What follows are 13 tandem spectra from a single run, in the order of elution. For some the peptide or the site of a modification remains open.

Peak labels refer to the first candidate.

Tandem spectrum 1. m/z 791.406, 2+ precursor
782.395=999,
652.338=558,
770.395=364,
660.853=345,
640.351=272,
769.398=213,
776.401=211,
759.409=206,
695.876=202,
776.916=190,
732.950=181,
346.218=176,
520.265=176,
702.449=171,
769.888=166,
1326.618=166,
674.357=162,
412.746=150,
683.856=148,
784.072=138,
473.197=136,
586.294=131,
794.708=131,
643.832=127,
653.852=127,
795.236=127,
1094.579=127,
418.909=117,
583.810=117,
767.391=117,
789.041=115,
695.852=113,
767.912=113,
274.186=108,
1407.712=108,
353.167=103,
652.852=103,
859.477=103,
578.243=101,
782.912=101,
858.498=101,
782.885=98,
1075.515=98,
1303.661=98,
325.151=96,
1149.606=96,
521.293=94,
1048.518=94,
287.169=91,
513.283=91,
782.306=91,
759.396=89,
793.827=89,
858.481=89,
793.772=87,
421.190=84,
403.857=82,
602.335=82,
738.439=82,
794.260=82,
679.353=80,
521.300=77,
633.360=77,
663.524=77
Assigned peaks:
274.19  y2
583.81  y11^2
660.85  y13^2
1407.71  y14
473.20  b6
759.41  y7-NH3
858.48  y8-NH3
1149.61  y11-NH3
1303.66  y13-NH3
652.34  y13-NH3^2
695.85  y14-NH3^2
782.40  precursor-H2O^2
782.89  precursor-NH3^2
Candidates, best first:
1. SSSPGGAYVTRSSAVR, fairly high
PTMs: none
Chemical formula: C65H108N22O24
Organism: Mus musculus

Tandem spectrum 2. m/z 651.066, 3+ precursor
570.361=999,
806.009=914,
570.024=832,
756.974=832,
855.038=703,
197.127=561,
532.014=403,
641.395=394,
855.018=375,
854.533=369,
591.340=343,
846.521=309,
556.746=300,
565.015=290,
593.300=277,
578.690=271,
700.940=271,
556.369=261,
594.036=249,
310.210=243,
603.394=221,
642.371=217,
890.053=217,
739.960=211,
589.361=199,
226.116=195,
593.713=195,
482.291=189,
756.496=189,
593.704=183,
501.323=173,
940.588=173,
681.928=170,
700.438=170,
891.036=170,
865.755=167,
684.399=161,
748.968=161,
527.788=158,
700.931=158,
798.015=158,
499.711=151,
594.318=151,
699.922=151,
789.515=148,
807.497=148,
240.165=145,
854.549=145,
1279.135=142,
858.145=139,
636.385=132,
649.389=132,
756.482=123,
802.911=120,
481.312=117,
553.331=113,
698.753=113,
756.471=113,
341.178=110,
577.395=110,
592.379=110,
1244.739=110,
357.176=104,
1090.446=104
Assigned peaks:
501.32  y9^2
699.92  y13^2
756.47  y14^2
806.01  y15^2
854.53  y16^2
570.02  y16^3
890.05  y17^2
593.70  y17^3
940.59  y18^2
341.18  b4
553.33  b6
226.12  b3-H2O
570.36  y16^3+i
594.04  y17^3+i
855.04  y16^2+i
Candidates, best first:
1. ATAPVLTPAKITGKGKKRN, fairly high
PTMs: none
Chemical formula: C86H155N27O24
Organism: Mus musculus

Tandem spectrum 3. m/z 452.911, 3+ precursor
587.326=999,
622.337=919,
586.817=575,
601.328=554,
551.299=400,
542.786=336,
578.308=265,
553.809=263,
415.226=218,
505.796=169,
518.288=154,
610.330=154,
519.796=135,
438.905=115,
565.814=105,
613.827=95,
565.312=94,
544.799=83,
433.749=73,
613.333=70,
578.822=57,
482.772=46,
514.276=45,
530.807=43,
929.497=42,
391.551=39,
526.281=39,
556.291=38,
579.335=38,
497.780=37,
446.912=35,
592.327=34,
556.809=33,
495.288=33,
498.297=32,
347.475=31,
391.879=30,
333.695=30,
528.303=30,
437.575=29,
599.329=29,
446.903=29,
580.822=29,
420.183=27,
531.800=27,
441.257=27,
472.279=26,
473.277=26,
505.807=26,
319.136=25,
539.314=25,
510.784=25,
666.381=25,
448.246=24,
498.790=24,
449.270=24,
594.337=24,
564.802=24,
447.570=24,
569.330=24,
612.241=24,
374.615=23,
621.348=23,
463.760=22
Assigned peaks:
319.14  y2
420.18  y3
551.30  y10^2
586.82  y11^2
622.34  y12^2
415.23  y12^3
433.75  b9^2
519.80  b11^2
601.33  b12^2
514.28  y9-NH3^2
542.79  y10-NH3^2
578.31  y11-NH3^2
613.33  y12-H2O^2
613.83  y12-NH3^2
510.78  b11-H2O^2
592.33  b12-H2O^2
446.90  precursor-H2O^3
Candidates, best first:
1. [Acetyl]-AAAGARGLRATYH, high
PTMs: acetylation on the N-terminus
Chemical formula: C58H93N21O17
Organism: Mus musculus

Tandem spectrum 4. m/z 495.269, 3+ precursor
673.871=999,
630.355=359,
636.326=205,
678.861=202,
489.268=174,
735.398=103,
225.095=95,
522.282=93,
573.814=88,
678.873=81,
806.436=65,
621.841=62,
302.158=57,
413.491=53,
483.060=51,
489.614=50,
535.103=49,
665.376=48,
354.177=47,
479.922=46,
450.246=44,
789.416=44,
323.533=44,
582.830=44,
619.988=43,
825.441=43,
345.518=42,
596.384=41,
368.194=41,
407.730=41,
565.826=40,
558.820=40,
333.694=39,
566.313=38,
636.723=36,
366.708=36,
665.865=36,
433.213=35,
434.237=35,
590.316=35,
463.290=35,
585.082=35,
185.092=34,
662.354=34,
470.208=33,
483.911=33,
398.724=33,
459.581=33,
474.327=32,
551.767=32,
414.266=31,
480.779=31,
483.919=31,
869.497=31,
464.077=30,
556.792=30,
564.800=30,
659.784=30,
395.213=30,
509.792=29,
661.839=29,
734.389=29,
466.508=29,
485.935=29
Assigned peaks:
450.25  y3
636.33  y4
735.40  y5
368.19  y5^2
806.44  y6
573.81  y9^2
630.36  y10^2
673.87  y11^2
225.10  b2
433.21  y3-NH3
789.42  y6-NH3
395.21  y6-NH3^2
564.80  y9-H2O^2
621.84  y10-NH3^2
489.27  precursor-H2O^3
185.09  internal-SP
Candidates, best first:
1. HSISPRAVWQFR, high
PTMs: none
Chemical formula: C68H102N22O16
Organism: Mus musculus

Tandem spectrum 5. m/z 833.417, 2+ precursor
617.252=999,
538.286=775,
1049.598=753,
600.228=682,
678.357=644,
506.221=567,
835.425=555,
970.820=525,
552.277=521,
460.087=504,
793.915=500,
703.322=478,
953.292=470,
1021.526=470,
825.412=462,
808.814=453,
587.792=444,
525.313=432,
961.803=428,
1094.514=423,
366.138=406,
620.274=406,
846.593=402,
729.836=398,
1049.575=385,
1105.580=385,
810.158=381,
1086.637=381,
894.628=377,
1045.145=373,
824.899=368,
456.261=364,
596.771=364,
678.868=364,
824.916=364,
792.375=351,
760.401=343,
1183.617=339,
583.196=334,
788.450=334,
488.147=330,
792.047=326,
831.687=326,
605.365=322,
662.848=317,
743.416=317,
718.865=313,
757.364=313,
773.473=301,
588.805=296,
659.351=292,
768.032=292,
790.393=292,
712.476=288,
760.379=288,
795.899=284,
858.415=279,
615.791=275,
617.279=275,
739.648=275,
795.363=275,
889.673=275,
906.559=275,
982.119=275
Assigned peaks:
538.29  y4
1049.60  y9
617.25  b6
678.36  b13^2
600.23  b6-NH3
824.90  precursor-NH3^2
Candidates, best first:
1. TASDNQPTVTIKVYE, low

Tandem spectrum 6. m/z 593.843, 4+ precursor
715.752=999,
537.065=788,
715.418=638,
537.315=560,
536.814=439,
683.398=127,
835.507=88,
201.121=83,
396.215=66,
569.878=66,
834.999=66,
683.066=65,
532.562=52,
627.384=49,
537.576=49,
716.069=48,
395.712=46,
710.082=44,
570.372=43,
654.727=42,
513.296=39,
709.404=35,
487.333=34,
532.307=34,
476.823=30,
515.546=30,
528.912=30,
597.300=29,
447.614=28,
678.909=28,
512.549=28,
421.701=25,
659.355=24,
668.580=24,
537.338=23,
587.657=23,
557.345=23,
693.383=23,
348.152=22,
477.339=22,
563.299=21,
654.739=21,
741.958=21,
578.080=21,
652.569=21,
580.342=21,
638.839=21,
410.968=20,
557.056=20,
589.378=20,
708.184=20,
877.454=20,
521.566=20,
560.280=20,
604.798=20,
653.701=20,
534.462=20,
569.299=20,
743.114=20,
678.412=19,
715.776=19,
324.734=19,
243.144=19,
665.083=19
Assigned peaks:
476.82  y8^2
569.88  y10^2
627.38  y11^2
741.96  y13^2
835.00  y14^2
683.07  y17^3
512.55  y17^4
715.42  y18^3
536.81  y18^4
563.30  b15^3
201.12  a2
537.07  y18^4+i
537.32  y18^4+2i
683.40  y17^3+i
715.75  y18^3+i
835.51  y14^2+i
Candidates, best first:
1. DIPSYKWKTDSVIGPIRLKR, fairly high
PTMs: none
Chemical formula: C109H178N30O29
Organism: Mus musculus

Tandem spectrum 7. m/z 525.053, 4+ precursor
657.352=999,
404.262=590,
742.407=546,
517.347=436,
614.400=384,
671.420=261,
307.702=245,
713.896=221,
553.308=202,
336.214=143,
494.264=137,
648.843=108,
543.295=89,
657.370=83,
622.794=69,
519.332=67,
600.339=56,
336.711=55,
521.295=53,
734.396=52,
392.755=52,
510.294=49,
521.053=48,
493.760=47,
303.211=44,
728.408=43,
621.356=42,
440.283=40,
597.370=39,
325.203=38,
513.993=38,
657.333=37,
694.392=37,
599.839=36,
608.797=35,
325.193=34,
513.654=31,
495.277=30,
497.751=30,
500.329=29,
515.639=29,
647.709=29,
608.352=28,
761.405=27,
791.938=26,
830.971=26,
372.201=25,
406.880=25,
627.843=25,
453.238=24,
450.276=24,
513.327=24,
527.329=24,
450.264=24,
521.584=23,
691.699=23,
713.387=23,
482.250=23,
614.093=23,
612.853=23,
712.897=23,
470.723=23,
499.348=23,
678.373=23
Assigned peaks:
303.21  y2
404.26  y3
517.35  y4
614.40  y5
307.70  y5^2
671.42  y6
336.21  y6^2
392.76  y7^2
450.26  y8^2
515.64  y13^3
647.71  y17^3
325.20  b3
553.31  b5
493.76  b8^2
543.30  b9^2
599.84  b10^2
657.35  b11^2
713.90  b12^2
742.41  b13^2
495.28  b13^3
597.37  y5-NH3
648.84  b11-NH3^2
440.28  internal-PITK
Candidates, best first:
1. RPAIDYNRVLDLGPITKR, high
PTMs: none
Chemical formula: C93H157N29O26
Organism: Mus musculus

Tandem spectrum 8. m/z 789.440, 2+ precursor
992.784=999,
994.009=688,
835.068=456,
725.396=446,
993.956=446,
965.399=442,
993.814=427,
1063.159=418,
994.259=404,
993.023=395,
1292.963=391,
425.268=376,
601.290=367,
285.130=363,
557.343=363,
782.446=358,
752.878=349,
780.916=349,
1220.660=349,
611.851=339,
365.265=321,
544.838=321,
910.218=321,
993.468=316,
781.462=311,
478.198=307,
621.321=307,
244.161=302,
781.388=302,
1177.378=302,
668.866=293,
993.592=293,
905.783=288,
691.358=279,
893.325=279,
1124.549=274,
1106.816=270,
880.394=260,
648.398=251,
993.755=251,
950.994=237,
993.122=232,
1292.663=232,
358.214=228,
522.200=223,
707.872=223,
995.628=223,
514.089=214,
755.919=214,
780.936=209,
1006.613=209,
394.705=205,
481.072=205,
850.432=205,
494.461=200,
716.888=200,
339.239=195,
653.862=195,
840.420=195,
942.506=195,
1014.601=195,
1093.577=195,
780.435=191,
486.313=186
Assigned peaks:
244.16  y2
358.21  y3
691.36  y5
725.40  y12^2
339.24  b3
486.31  b4
557.34  b5
1220.66  b10
716.89  y12-NH3^2
707.87  b12-NH3^2
780.44  precursor-H2O^2
780.92  precursor-NH3^2
780.94  precursor-H2O^2+i
Candidates, best first:
1. KPIFAKMAFWNPK, high
PTMs: none
Chemical formula: C78H116N18O15S
Organism: Mus musculus

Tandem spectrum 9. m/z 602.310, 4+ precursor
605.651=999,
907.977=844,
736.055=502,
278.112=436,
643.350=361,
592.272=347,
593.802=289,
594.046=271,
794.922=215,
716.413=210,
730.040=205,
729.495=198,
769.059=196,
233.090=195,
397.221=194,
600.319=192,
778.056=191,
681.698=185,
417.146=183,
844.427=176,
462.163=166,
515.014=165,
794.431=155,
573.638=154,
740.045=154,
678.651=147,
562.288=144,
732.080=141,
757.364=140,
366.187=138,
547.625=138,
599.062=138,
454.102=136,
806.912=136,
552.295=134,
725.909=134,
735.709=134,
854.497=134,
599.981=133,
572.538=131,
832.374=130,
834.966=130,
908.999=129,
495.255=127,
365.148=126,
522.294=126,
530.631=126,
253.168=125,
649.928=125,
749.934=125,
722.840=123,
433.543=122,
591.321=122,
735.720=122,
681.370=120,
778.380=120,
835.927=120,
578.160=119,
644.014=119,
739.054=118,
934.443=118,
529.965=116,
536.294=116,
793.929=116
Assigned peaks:
729.50  y6
793.93  y13^2
907.98  y15^2
605.65  y15^3
643.35  y16^3
681.37  y17^3
735.72  y18^3
365.15  b3
592.27  b5
678.65  b17^3
462.16  b4-NH3
794.43  y13^2+i
Candidates, best first:
1. SNYNLPMHKMMNTDLSRILK, fairly high
PTMs: none
Chemical formula: C103H172N30O30S3
Organism: Mus musculus

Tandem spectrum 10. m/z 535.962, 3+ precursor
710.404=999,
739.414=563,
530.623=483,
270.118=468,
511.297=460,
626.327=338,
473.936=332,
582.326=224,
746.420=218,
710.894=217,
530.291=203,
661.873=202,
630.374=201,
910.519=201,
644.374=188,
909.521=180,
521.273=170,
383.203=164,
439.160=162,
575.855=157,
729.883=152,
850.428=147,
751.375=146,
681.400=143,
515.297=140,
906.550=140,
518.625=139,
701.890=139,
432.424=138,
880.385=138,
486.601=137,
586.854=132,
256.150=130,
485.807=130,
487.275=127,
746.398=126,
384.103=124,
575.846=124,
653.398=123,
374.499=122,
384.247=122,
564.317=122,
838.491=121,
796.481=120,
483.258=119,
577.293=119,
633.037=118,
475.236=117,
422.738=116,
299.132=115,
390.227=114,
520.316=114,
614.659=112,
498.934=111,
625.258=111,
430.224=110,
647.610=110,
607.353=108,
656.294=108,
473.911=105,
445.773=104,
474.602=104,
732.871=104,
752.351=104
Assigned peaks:
270.12  y2
383.20  y3
511.30  y4
256.15  y4^2
626.33  y5
739.41  y6
838.49  y7
909.52  y8
575.86  y10^2
661.87  y12^2
710.40  y13^2
473.94  y13^3
701.89  y13-NH3^2
751.38  b7-NH3
530.29  precursor-NH3^3
582.33  internal-PGDIKA
910.52  y8+i
Candidates, best first:
1. WPGDIKAVLDKLHN, high
PTMs: none
Chemical formula: C74H116N20O20

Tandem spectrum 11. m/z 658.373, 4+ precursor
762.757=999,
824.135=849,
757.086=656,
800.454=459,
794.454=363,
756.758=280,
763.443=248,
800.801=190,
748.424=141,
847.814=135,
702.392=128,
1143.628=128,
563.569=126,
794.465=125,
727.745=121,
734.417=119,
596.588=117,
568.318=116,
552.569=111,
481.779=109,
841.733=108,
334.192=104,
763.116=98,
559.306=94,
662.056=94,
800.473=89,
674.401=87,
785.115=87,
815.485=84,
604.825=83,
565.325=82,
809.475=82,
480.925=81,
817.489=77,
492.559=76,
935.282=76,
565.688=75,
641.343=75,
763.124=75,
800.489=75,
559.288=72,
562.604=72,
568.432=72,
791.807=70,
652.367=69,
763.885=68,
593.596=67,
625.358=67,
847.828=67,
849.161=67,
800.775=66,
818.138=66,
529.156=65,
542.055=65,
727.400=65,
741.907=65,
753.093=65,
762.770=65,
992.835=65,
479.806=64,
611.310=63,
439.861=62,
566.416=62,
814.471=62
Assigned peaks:
702.39  b6
815.49  b7
481.78  b8^2
814.47  b14^2
1143.63  b20^2
762.76  b20^3
800.45  b21^3
824.14  b22^3
847.81  b23^3
674.40  a6
Candidates, best first:
1. RFIPTSIFVKPQGRLLEDTSIAAA, fairly high
PTMs: none
Chemical formula: C120H196N32O34
Organism: Mus musculus

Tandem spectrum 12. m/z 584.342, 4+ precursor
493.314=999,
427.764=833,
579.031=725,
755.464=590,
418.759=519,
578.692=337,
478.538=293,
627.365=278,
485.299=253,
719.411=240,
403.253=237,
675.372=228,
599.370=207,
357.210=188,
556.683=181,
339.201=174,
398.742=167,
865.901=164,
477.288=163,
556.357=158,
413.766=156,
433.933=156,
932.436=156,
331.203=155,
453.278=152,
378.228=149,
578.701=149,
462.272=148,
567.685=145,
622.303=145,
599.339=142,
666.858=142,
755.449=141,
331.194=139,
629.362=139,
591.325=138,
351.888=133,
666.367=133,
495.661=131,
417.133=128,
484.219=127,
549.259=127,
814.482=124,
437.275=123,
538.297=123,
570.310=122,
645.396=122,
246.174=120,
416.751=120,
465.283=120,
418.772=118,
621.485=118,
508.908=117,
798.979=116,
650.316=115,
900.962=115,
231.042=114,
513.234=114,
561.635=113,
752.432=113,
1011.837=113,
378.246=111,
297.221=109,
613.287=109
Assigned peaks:
493.31  y8^2
357.21  b3
719.41  b6
416.75  b7^2
675.37  b12^2
339.20  b3-H2O
814.48  b7-H2O
666.37  b12-H2O^2
666.86  b12-NH3^2
Candidates, best first:
1. [Acetyl]-SKVSFKITLTSDPRLPYKVL, fairly high
PTMs: acetylation on the N-terminus
Chemical formula: C109H180N26O30
Organism: Mus musculus

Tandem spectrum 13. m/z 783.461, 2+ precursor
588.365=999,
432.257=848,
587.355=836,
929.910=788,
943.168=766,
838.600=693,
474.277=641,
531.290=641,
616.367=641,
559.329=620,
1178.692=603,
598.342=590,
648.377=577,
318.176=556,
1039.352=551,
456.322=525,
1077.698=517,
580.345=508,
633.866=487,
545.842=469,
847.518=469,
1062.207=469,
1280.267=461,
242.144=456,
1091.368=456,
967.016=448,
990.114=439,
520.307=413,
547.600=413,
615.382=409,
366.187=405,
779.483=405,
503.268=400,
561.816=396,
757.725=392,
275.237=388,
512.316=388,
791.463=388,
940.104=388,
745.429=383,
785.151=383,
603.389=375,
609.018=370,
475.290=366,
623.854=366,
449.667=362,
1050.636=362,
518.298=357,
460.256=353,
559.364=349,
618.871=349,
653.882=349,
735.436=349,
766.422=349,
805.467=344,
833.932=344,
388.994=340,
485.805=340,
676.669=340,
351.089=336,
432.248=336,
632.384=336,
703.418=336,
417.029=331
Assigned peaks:
648.38  y7
474.28  b4
587.36  b5
847.52  b7
1178.69  b10
653.88  b12^2
559.36  a5
Candidates, best first:
1. MKTLIFLAFLGAAVA, fairly high
PTMs: none
Chemical formula: C76H124N16O17S
Organism: Mus musculus

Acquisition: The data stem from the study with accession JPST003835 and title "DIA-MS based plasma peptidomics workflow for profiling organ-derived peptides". Derived from Mus musculus. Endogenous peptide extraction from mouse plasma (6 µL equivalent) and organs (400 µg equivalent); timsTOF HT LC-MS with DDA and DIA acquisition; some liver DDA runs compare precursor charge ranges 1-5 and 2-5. The sample: material: pancreas; extract: endogenous peptide extract. The peptides were analyzed without enzymatic digestion. Mass spectrometer used: timsTOF HT.